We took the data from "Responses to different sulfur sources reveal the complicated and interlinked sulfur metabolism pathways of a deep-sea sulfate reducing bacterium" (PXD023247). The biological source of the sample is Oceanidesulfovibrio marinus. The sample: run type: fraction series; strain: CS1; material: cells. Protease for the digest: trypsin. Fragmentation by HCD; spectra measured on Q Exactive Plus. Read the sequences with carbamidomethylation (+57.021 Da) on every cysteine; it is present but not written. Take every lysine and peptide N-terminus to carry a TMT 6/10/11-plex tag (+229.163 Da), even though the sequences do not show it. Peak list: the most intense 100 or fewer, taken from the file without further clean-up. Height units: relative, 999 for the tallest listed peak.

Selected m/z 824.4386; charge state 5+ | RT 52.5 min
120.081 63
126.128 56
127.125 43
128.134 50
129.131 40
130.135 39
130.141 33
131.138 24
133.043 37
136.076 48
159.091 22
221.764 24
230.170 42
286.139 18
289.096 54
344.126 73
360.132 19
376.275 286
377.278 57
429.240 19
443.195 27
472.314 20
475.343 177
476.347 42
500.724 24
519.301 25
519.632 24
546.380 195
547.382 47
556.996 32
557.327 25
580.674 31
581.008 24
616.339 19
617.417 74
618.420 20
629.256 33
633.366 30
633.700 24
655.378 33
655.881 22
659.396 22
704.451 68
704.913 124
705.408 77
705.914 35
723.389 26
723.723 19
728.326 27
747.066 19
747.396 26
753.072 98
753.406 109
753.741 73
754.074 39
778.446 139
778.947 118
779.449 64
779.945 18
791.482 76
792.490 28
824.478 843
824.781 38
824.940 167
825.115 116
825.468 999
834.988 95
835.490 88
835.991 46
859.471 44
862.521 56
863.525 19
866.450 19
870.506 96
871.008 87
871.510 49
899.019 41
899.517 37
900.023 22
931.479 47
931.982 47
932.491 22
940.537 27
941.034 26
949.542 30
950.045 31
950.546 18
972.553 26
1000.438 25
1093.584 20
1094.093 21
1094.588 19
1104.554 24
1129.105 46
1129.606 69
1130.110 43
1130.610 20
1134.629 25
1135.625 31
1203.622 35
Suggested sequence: LRPVELPM(+15.99)AGVFLAGTCQAPMDVGEVSNAASSAAVK - near certain
Molecular formula: C173[13C]8H299N45[15N]2O55S3 | Calculated monoisotopic mass: 4117.1416 Da | Matched intensity: 51% | Bond coverage: 17 of 35 | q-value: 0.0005 | Observed mass: 4117.157 Da | Stretches of unproven order: L1-G10, C17-Q18, P20-V26, S27-A29
Assigned peaks: 120.081 = imm. F, 126.128 = tag reporter, 127.125 = tag reporter, 128.134 = tag reporter, 129.131 = tag reporter, 130.135 = tag reporter, 130.141 = tag reporter, 131.138 = tag reporter, 133.043 = imm. C(cam), 230.170 = whole tag, 286.139 = internal-VGE, 289.096 = internal-CQ, 344.126 = internal-PMD, 360.132 = internal-CQA, 376.275 = y1, 377.278 = y1 isotope, 443.195 = internal-PMDV, 475.343 = y2, 476.347 = y2 isotope, 546.380 = y3, 547.382 = y3 isotope, 617.417 = y4, 618.420 = y4 isotope, 629.256 = internal-PMDVGE, 655.378 = b10++, 655.881 = b10++ isotope, 704.451 = y5, 704.913 = b11++, 778.446 = b12++, 778.947 = b12++ isotope, 779.449 = b12++ 2nd isotope, 779.945 = b12++ 3rd isotope, 791.482 = y6, 792.490 = y6 isotope, 834.988 = b13++, 835.490 = b13++ isotope, 835.991 = b13++ 2nd isotope, 862.521 = y7, 863.525 = y7 isotope, 870.506 = b14++, 871.008 = b14++ isotope, 871.510 = b14++ 2nd isotope, 899.019 = b15++, 899.517 = b15++ isotope, 900.023 = b15++ 2nd isotope, 931.479 = y17++, 931.982 = y17++ isotope, 932.491 = y17++ 2nd isotope, 940.537 = b16-H2O++, 941.034 = b16-H2O++ isotope, 949.542 = b16++, 950.045 = b16++ isotope, 950.546 = b16++ 2nd isotope, 1093.584 = b18++, 1094.093 = b18++ isotope, 1094.588 = b18++ 2nd isotope, 1129.105 = b19++, 1129.606 = b19++ isotope, 1130.110 = b19++ 2nd isotope, 1130.610 = b19++ 3rd isotope, 1134.629 = y10, 1135.625 = y10 isotope